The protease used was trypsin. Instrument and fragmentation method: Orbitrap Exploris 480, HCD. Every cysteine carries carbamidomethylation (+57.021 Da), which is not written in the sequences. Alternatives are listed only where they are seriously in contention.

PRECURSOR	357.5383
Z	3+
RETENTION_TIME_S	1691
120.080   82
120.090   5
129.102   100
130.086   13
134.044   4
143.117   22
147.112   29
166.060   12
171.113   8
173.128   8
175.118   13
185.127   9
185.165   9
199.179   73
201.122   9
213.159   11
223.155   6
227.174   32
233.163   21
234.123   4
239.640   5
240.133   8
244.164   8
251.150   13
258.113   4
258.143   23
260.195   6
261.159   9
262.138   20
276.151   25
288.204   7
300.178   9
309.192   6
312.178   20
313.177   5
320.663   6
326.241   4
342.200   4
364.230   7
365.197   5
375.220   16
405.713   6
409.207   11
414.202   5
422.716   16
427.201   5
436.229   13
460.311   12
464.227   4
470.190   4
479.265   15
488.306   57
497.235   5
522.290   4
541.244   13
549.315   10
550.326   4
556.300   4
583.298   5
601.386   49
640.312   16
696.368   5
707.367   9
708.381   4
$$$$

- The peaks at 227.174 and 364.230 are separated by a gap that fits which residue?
  Measured gap 137.056 versus residue mass 137.059: a match to histidine (H).

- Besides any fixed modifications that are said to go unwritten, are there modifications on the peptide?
  No, none.

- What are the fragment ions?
    120.080 F immonium
  134.044 y1
  199.179 a2
  227.174 b2
  239.640 b4^2+
  262.138 y2
  364.230 b3
  409.207 y3
  414.202 y7-NH3^2+
  422.716 y7^2+
  436.229 internal-IHNA
  479.265 y8^2+
  522.290 y4
  549.315 b5
  707.367 y6

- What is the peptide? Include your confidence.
  IIHNALFKD
Confidence in the match: 99%
Competing matches: n/a

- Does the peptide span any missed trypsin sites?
  Yes: after K8 (1 in all).

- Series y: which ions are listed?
  y1, y2, y3, y4, y6, y7 and y8.

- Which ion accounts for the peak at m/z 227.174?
  The identity of the m/z 227.174 peak is b2: the first 2 residues (II), charge 1+.